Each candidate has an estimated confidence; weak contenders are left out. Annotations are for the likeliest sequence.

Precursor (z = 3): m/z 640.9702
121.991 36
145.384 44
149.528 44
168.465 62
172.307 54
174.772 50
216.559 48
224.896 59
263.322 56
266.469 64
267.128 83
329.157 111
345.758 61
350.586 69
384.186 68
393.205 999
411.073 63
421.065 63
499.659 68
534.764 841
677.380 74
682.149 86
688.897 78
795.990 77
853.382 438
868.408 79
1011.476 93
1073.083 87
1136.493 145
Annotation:
y7²⁺: 393.205
y10²⁺ +PAD: 534.764
b3 +RGD: 329.157
b9: 853.382
b12 +PAD: 1136.493
Best match: RGDGPPTGDPADGPQDGRR, 0.60; else something unlisted, 0.40
Precursor neutral mass: 1919.889 Da

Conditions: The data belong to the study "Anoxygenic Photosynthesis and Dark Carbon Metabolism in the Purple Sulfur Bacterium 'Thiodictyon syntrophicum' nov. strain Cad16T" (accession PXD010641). Species sampled: Candidatus Thiodictyon syntrophicum str. Cad16. Experimental condition: strain: Cad16T; genome: GCA_002813775.1; material: cells from in situ dialysis bag culture; medium: autotrophic Pfennig's medium II; setting: Lake Cadagno chemocline, in situ. Cleavage enzyme: trypsin. The fragmentation method was HCD, and the measurements were made on Q Exactive.